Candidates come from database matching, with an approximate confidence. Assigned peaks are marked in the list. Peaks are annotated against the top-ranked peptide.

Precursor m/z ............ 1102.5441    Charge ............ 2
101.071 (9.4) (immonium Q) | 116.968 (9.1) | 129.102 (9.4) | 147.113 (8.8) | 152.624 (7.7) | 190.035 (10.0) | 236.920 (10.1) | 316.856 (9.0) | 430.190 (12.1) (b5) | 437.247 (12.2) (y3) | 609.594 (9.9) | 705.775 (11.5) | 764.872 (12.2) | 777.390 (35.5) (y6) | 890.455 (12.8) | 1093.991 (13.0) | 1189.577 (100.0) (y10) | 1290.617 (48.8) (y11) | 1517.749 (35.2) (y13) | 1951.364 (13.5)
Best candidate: DSVGAASVNLTPSDLPQDVYR
Confidence in the match: 90%
Lower-ranked matches: none close
Modifications: none
Explained intensity: 65%
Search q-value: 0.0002
Source protein: DNA-directed RNA polymerase, mitochondrial (Polrmt, Q8BKF1)
Stretches of unproven order: D1-A5, A6-V8, N9-L10, P12-L15, P16-D18, V19-R21

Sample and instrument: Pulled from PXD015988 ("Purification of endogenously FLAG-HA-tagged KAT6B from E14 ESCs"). Organism: Mus musculus. Conditions of this sample: strain: E14 embryonic stem cells; material: nuclear extract; genotype: endogenous N-terminal FLAG-HA-tagged Kat6b; treatment: FLAG affinity purification, bait KAT6B; extract: anti-FLAG pull-down eluate, in-gel trypsin digest. Protein cleavage by trypsin. Recorded with HCD fragmentation (instrument: Orbitrap Fusion Lumos).